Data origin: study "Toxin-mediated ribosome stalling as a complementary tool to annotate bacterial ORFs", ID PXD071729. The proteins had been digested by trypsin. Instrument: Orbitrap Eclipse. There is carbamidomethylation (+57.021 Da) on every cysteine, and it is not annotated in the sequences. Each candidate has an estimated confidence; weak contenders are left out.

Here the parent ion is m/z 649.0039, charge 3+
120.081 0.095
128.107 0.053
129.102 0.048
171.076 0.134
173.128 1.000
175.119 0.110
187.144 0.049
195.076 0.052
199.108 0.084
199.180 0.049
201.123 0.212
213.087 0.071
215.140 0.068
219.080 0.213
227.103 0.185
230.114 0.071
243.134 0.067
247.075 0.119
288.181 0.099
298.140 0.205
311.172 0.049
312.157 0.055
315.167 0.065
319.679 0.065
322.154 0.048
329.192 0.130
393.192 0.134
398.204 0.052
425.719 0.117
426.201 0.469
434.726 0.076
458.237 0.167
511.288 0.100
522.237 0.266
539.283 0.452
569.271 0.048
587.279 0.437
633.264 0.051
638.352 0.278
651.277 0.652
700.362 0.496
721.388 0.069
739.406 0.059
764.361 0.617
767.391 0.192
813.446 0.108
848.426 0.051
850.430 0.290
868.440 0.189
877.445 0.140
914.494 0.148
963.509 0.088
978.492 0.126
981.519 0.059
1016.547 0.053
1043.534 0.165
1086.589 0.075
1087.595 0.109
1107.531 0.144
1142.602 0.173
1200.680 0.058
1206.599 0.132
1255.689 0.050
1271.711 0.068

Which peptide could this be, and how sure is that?
1. TVPEAQIVETLIEEAM[Oxidation]R (99%)

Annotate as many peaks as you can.
- a2, 173.13
- y1, 175.12
- b2, 201.12
- int PEA, 298.14
- y2, 322.15
- y3-CH4SO, 329.19
- y3, 393.19
- int PEAQ, 426.20
- y4-CH4SO, 458.24
- y4, 522.24
- int PEAQI, 539.28
- y5-CH4SO, 587.28
- y5-H2O, 633.26
- int PEAQIV, 638.35
- y5, 651.28
- y6-CH4SO, 700.36
- b7-H2O, 721.39
- y6, 764.36
- y7-CH4SO, 813.45
- y7, 877.45
- y8-CH4SO, 914.49
- y8, 978.49
- y9-CH4SO, 1043.53
- y9, 1107.53
- y10-CH4SO, 1142.60
- y10, 1206.60
- y11-CH4SO, 1255.69